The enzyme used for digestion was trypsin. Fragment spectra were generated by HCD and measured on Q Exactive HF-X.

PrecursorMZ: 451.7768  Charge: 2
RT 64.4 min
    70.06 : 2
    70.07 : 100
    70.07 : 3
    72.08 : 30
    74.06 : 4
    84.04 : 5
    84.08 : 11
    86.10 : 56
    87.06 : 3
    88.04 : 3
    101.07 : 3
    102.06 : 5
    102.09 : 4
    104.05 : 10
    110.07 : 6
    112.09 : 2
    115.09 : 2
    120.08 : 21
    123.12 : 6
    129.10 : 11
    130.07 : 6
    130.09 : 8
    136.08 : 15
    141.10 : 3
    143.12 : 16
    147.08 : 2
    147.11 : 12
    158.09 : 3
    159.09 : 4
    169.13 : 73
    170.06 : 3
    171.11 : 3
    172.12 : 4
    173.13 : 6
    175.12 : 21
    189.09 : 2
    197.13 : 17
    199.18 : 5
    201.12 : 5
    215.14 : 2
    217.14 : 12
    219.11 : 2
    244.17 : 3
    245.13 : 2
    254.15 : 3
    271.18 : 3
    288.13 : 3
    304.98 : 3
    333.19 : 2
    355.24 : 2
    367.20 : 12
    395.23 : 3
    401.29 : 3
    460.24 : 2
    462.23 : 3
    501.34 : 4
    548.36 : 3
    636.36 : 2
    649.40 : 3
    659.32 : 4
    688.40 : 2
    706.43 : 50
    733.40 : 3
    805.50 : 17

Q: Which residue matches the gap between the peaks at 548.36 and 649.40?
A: Subtraction gives 101.04, which matches the residue mass of threonine (T) (101.05).

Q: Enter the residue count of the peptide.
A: Residues: 8.

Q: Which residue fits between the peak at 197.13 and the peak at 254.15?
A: A difference of 57.02 is observed; it matches glycine (G), residue mass 57.02.

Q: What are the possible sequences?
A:
1. PVGTFLLR (confidence 0.99)

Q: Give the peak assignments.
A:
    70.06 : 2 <unknown>
    70.07 : 100 <immonium P>
    70.07 : 3 <unknown>
    72.08 : 30 <immonium V>
    74.06 : 4 <immonium T>
    84.04 : 5 <unknown>
    84.08 : 11 <unknown>
    86.10 : 56 <immonium L/I>
    87.06 : 3 <unknown>
    88.04 : 3 <unknown>
    101.07 : 3 <unknown>
    102.06 : 5 <unknown>
    102.09 : 4 <unknown>
    104.05 : 10 <unknown>
    110.07 : 6 <unknown>
    112.09 : 2 <immonium R-NH3>
    115.09 : 2 <unknown>
    120.08 : 21 <immonium F>
    123.12 : 6 <unknown>
    129.10 : 11 <unknown>
    130.07 : 6 <unknown>
    130.09 : 8 <unknown>
    136.08 : 15 <unknown>
    141.10 : 3 <unknown>
    143.12 : 16 <unknown>
    147.08 : 2 <unknown>
    147.11 : 12 <unknown>
    158.09 : 3 <y1-NH3>
    159.09 : 4 <unknown>
    169.13 : 73 <a2>
    170.06 : 3 <unknown>
    171.11 : 3 <unknown>
    172.12 : 4 <unknown>
    173.13 : 6 <unknown>
    175.12 : 21 <y1>
    189.09 : 2 <unknown>
    197.13 : 17 <b2>
    199.18 : 5 <unknown>
    201.12 : 5 <unknown>
    215.14 : 2 <unknown>
    217.14 : 12 <unknown>
    219.11 : 2 <unknown>
    244.17 : 3 <unknown>
    245.13 : 2 <unknown>
    254.15 : 3 <b3>
    271.18 : 3 <y2-NH3>
    288.13 : 3 <unknown>
    304.98 : 3 <unknown>
    333.19 : 2 <unknown>
    355.24 : 2 <unknown>
    367.20 : 12 <unknown>
    395.23 : 3 <unknown>
    401.29 : 3 <y3>
    460.24 : 2 <unknown>
    462.23 : 3 <unknown>
    501.34 : 4 <unknown>
    548.36 : 3 <y4>
    636.36 : 2 <unknown>
    649.40 : 3 <y5>
    659.32 : 4 <unknown>
    688.40 : 2 <unknown>
    706.43 : 50 <y6>
    733.40 : 3 <unknown>
    805.50 : 17 <y7>

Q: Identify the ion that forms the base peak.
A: What appears at m/z 70.07 is immonium P, namely the immonium ion of proline.